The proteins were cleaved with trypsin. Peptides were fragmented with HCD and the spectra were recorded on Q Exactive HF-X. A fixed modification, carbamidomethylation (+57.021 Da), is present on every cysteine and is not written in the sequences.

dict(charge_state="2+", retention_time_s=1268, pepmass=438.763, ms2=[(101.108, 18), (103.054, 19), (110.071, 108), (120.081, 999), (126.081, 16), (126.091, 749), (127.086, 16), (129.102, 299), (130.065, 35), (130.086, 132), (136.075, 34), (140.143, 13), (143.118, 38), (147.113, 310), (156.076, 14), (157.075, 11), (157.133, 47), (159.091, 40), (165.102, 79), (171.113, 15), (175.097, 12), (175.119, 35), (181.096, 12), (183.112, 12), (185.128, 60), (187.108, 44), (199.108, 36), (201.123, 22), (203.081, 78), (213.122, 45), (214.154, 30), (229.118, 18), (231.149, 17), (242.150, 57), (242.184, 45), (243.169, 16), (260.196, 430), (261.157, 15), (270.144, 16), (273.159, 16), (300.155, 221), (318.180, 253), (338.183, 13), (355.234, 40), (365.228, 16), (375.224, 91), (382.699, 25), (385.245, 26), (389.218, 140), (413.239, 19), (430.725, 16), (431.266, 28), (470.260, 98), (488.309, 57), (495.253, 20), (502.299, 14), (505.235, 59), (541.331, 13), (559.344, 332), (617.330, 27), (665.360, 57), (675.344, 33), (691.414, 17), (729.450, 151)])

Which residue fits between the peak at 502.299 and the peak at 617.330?
The difference is 115.031, which corresponds to aspartate (D), residue mass 115.027.

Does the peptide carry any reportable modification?
Yes - acetylation on K2.

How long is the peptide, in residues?
It contains 7 residues.

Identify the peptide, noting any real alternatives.
- FK[+42.0106]ALDLK (confidence 0.99)

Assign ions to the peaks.
101.108 [Imm-K] | 120.081 [Imm-F] | 126.091 [Imm-K(ac)-NH3] | 129.102 [y1-H2O+] | 130.086 [y1-NH3+] | 143.118 [Imm-K(ac)] | 147.113 [y1+] | 157.133 [internal-AL-CO] | 185.128 [internal-AL] | 201.123 [internal-LD-CO] | 214.154 [internal-K[+42.0106]A-CO] | 229.118 [internal-LD] | 242.150 [internal-K[+42.0106]A] | 242.184 [y2-H2O+] | 243.169 [y2-NH3+] | 260.196 [y2+] | 300.155 [internal-ALD] | 318.180 [b2+] | 355.234 [internal-K[+42.0106]AL] | 365.228 [y6++] | 375.224 [y3+] | 389.218 [b3+] | 413.239 [internal-ALDL] | 470.260 [internal-K[+42.0106]ALD] | 488.309 [y4+] | 502.299 [b4+] | 541.331 [y5-H2O+] | 559.344 [y5+] | 617.330 [b5+] | 729.450 [y6+]

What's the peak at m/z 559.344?
The ion observed at m/z 559.344 is y5+. It represents the last 5 residues (ALDLK), charge 1+.

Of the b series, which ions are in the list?
b2, b3, b4 and b5.

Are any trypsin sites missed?
Missed sites: 0.